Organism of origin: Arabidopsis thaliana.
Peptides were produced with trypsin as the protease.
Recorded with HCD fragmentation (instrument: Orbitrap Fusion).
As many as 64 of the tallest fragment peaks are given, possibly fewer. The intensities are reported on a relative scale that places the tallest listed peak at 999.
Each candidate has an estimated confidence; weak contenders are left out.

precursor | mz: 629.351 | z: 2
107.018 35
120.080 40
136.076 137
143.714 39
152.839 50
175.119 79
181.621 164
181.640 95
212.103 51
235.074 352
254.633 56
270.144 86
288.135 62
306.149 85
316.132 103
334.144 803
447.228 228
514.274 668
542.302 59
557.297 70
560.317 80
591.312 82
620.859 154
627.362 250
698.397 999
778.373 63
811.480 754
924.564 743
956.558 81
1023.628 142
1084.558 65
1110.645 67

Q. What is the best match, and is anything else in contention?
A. M(+15.99)SVLIALPGGGAR
Probability correct: 0.99
Alternative assignments: none close

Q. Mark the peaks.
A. {"y1": 175.119, "internal PGG": 212.103, "b2": 235.074, "b3-CH4SO": 270.144, "a3": 306.149, "b3-H2O": 316.132, "b3": 334.144, "b4": 447.228, "y6": 514.274, "b5-H2O": 542.302, "b5": 560.317, "y7": 627.362, "y8": 698.397, "y9": 811.480, "y10": 924.564, "y11": 1023.628}

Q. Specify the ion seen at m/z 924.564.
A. The peak at m/z 924.564 belongs to y10, i.e. the last 10 residues (LIALPGGGAR), charge 1+.

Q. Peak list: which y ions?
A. y1, y6, y7, y8, y9, y10 and y11.